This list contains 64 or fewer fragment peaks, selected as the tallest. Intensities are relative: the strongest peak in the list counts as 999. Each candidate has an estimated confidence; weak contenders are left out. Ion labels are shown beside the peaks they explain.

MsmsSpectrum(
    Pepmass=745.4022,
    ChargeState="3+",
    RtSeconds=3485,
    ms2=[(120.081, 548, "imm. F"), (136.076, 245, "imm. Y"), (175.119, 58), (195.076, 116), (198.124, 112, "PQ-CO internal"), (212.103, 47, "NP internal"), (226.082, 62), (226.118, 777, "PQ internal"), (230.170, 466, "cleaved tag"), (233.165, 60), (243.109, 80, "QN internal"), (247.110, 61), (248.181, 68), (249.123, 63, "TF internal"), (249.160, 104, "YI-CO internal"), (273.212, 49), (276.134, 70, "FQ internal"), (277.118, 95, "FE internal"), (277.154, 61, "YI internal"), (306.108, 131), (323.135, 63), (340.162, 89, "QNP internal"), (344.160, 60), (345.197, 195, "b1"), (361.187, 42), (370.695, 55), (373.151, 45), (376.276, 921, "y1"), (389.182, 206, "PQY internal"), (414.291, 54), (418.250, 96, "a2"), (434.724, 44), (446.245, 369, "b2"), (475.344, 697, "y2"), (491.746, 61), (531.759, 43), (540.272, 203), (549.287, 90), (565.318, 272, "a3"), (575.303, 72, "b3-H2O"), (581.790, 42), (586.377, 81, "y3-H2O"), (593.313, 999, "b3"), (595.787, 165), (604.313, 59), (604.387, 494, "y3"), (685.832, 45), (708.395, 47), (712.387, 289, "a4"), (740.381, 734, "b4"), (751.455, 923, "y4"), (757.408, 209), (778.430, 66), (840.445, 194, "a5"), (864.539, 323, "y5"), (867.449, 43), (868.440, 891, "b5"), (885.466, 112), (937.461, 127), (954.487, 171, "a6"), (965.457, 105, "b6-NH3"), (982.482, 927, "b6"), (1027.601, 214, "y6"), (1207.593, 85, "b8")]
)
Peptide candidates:
1) [TMT6plex]-DTFFQNPQYIFEVK[TMT6plex] | very strong, 99%
Molecular formula: C101[13C]8H158N20[15N]2O28; Mass error: +1.0 ppm; Share of listed intensity explained: 84%; Backbone bonds with an ion: 12 of 13; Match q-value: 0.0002

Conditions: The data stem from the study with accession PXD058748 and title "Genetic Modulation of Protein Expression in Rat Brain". Sample organism: Rattus norvegicus. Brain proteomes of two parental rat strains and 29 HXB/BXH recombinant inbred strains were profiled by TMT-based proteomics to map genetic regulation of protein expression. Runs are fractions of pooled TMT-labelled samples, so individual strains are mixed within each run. Sample details: material: whole brain. The digesting enzyme was trypsin. The spectra come from Orbitrap Fusion, and fragmentation was by HCD.